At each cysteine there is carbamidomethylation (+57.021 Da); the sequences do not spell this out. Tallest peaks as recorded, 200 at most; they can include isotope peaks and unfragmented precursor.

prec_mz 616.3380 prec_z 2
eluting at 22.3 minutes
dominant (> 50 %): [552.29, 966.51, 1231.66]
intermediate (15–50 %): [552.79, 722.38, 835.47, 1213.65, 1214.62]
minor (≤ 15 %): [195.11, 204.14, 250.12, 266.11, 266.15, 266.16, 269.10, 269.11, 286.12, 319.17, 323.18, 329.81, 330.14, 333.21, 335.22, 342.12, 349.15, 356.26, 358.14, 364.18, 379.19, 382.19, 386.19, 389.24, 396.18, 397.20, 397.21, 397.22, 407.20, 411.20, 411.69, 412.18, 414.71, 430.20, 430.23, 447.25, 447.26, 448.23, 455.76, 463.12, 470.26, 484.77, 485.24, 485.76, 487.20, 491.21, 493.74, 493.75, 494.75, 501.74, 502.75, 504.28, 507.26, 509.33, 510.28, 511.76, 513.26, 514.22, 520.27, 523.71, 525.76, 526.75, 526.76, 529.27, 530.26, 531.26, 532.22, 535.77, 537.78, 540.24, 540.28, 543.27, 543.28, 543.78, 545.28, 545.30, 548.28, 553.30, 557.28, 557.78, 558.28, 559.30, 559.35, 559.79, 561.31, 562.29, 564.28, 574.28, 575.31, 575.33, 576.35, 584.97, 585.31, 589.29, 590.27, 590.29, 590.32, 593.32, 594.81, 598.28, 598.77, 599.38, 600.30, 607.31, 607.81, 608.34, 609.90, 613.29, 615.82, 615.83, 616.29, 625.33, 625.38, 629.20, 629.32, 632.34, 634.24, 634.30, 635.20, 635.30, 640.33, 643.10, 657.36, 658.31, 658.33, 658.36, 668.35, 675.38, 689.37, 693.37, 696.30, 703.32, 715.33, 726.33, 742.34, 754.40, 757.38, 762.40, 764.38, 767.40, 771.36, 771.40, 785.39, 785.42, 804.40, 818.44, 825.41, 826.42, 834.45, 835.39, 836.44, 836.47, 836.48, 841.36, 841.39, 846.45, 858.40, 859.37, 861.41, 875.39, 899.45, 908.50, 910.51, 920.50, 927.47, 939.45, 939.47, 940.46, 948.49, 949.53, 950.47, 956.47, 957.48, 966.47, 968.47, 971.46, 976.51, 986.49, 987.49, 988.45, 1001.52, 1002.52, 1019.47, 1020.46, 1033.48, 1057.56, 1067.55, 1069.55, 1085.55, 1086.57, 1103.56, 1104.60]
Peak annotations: 333.21 (y3), 447.26 (y4), 575.31 (y5), 722.38 (y6), 835.47 (y7), 966.51 (y8), 1103.56 (y9), 552.29 (y9^2+), 266.16 (b2), 397.21 (b3), 510.28 (b4), 657.36 (b5), 785.42 (b6), 899.45 (b7), 986.49 (b8), 493.75 (b8^2+), 1085.55 (b9), 543.28 (b9^2+), 430.23 (y4-NH3), 558.28 (y5-NH3), 818.44 (y7-NH3), 948.49 (y8-H2O), 543.78 (y9-NH3^2+), 379.19 (b3-H2O), 640.33 (b5-NH3), 767.40 (b6-H2O), 968.47 (b8-H2O), 485.24 (b8-NH3^2+), 1067.55 (b9-H2O), 1057.56 (a9), 607.81 (prec-NH3^2+), 1231.66 (prec), 269.11 (internal HM), 552.79 (y9^2+ isotope), 553.30 (y9^2+ 2nd isotope), 836.47 (y7 isotope), 987.49 (b8 isotope)
Suggested sequence: KHMLFQNSVK
Confidence: 0.99
PTMs: none
Elemental formula: C55H90N16O14S
Theoretical neutral mass: 1230.6543 Da
Share of listed intensity explained: 54%
Bond coverage: 9 of 9
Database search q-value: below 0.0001
Order not fixed by the main ion series: none

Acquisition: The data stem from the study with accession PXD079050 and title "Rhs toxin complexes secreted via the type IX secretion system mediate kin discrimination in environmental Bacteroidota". The specimen is from Chryseobacterium nematophagum. Conditions of this sample: material: culture supernatant (secreted proteins); genotype: wild type; time: overnight culture; extract: TCA precipitation. The protease here was trypsin. Acquisition was done on timsTOF HT.